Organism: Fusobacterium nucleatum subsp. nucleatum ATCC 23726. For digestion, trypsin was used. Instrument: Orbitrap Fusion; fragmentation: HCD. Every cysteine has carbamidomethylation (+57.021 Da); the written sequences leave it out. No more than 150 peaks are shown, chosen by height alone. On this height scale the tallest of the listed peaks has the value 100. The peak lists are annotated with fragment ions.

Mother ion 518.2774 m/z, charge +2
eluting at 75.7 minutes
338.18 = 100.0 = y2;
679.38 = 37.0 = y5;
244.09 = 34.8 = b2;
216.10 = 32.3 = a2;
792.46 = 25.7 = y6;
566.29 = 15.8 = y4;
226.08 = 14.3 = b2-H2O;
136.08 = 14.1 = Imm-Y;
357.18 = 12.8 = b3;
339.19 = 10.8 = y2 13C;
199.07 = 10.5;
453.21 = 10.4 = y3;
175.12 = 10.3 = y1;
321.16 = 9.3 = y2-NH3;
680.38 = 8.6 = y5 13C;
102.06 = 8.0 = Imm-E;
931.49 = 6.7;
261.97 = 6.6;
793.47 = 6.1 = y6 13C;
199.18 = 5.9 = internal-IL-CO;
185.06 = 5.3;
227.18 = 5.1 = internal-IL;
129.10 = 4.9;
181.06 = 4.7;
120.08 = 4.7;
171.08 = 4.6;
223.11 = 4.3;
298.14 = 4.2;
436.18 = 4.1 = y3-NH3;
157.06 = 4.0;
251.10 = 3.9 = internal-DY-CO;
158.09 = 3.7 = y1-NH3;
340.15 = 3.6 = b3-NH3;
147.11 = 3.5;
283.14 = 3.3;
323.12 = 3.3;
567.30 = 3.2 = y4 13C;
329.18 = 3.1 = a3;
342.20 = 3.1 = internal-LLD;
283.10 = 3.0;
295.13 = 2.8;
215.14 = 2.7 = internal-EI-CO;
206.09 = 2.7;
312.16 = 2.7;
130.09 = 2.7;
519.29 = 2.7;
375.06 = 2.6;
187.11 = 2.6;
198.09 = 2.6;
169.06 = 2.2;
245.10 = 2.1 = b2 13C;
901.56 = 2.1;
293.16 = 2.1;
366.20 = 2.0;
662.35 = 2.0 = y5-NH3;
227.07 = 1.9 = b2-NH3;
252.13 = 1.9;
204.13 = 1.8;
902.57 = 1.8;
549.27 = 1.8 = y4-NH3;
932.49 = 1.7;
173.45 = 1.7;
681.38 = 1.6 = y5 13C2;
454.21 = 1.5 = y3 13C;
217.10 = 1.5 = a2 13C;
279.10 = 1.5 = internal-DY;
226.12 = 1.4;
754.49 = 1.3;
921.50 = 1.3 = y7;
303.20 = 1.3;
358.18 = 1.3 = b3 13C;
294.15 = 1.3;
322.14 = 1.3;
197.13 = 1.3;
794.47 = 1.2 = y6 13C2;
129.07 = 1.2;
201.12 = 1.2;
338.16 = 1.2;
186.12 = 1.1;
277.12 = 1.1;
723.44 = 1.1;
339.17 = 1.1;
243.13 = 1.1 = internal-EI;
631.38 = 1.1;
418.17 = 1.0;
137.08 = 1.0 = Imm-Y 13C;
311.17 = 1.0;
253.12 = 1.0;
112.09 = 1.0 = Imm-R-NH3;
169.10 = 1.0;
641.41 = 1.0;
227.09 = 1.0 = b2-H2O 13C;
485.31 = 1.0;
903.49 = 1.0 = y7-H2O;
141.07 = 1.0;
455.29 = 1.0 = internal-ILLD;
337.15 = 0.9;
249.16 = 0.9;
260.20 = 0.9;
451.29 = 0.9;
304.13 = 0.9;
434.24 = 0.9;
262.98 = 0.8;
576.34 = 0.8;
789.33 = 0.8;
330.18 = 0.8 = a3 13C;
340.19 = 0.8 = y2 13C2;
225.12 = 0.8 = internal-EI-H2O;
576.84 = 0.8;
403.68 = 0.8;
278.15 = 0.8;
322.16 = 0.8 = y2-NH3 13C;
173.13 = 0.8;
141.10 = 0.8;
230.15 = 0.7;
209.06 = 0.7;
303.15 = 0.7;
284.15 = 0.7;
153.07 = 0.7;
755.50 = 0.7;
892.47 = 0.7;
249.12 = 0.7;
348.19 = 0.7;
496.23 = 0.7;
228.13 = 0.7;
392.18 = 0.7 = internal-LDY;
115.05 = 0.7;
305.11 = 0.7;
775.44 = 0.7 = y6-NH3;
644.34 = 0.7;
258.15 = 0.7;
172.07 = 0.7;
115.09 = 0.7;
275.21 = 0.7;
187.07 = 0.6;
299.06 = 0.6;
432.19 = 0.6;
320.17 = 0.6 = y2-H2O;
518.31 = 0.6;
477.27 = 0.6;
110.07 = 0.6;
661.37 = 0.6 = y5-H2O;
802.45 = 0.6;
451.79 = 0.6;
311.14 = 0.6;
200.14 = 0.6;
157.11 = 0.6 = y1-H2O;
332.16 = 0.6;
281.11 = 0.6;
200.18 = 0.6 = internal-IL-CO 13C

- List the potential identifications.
  NEILLDYR (near certain, 99%)
Likely co-fragmented peptide: EGNVSYFIRPQIK (3+, m/z 517.62): y1 147.11, b2 187.07, y2 260.20, y4 485.31, y5 641.41, y6 754.49, y7 901.56